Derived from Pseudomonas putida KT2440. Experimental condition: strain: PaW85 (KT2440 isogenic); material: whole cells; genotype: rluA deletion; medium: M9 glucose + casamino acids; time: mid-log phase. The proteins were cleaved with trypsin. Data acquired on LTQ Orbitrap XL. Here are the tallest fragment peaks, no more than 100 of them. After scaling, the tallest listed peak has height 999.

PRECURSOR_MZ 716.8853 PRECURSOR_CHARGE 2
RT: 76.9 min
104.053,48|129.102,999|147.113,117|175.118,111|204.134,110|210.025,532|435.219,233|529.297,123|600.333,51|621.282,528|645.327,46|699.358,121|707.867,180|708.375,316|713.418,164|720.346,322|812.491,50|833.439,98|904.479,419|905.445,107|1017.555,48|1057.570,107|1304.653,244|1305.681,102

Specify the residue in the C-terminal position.
That is lysine (K).

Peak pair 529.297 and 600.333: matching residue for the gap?
A residue mass of 71.037, that of alanine (A), matches the observed gap of 71.036.

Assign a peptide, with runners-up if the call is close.
KGETLALVGESGSGK, 99%

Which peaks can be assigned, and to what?
129.102 [y1-H2O+]; 621.282 [y7+]; 904.479 [y10+]; 720.346 [y8+]; 708.375 [precursor-NH3++]; 1304.653 [y14+]; 435.219 [y5+]; 713.418 [b7+]; 529.297 [b5+]; 147.113 [y1+]; 204.134 [y2+]; 833.439 [y9+]; 600.333 [b6+]; 812.491 [b8+]; 1017.555 [y11+]

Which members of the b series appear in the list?
b5, b6, b7 and b8.

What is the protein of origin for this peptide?
ABC-type dipeptide transporter (yejF, Q88FE7), residues 35 to 49.

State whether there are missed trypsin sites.
Missed cleavages: 1; C-terminal to K1.

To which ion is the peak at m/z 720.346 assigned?
m/z 720.346 is y8+: the last 8 residues (VGESGSGK), charge 1+.